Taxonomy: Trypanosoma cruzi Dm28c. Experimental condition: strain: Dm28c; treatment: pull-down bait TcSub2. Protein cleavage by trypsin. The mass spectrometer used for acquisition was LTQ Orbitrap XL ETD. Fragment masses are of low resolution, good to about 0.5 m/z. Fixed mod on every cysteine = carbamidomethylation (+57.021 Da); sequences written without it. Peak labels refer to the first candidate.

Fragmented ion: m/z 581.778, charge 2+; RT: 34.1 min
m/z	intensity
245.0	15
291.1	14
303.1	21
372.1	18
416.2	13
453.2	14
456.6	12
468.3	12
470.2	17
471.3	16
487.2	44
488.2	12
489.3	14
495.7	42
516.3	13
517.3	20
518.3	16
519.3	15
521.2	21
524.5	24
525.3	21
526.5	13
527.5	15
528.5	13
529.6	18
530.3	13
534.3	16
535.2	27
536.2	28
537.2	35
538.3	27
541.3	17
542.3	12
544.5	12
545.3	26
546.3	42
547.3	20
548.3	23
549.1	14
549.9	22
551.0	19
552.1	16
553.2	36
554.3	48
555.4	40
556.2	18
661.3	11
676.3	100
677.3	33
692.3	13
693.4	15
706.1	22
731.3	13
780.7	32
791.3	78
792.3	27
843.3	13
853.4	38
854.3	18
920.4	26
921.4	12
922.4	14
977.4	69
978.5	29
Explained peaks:
m/z 303.1: y3
m/z 372.1: b4
m/z 416.2: y4
m/z 487.2: b5
m/z 488.2: b5 13C
m/z 489.3: y9^2
m/z 676.3: y6
m/z 677.3: y6 13C
m/z 791.3: y7
m/z 792.3: y7 13C
m/z 920.4: y8
m/z 921.4: y8 13C
m/z 977.4: y9
m/z 978.5: y9 13C
What it could be:
* NAGEDPYIGAR	confident
PTMs: none | Formula: C49H75N15O18 | Explained intensity: 33% | Bonds covered: 6 of 10 | Residues the ladder does not order: N1-A2, P6-Y7, G9-R11